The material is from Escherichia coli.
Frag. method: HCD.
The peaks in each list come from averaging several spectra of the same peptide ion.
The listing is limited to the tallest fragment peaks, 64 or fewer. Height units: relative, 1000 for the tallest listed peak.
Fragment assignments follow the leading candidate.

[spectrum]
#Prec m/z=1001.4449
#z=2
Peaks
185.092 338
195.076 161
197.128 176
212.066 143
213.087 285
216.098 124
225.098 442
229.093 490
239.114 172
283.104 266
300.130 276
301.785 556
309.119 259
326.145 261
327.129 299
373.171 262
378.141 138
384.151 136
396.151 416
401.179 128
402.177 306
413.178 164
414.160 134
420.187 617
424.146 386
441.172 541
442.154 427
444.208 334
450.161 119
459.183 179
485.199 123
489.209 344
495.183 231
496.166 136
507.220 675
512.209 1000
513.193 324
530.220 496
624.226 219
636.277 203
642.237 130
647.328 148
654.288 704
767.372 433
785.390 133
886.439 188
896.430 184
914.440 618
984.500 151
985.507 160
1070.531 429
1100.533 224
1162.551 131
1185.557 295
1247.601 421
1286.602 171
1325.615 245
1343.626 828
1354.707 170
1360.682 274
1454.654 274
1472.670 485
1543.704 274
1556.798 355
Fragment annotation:
- 420.187: y3
- 507.220: y4
- 654.288: y5
- 767.372: y6
- 914.440: y7
- 1070.531: y9
- 1185.557: y10
- 1286.602: y11
- 1343.626: y12
- 1472.670: y13
- 1543.704: y14
- 459.183: b4
- 530.220: b5
- 402.177: y3-H2O
- 489.209: y4-H2O
- 636.277: y5-H2O
- 896.430: y7-H2O
- 1325.615: y12-H2O
- 1454.654: y13-H2O
- 213.087: b2-H2O
- 327.129: b3-H2O
- 441.172: b4-H2O
- 442.154: b4-NH3
- 512.209: b5-H2O
- 513.193: b5-NH3
- 642.237: b6-NH3
- 216.098: TN internal
- 225.098: SH internal
- 229.093: NN internal
- 239.114: HT internal
- 300.130: NNA internal
- 326.145: SHT internal
- 373.171: TDGV internal
- 401.179: TNNA internal
Peptide: ETNNAEGTDGVFLFSHTY
Certainty: firm, 99%
Runners-up: n/a
Calculated mass: 2000.8752 Da
Share of listed intensity explained: 66%
Protein: Altronate dehydratase (uxaA, P42604)
Organism: Escherichia coli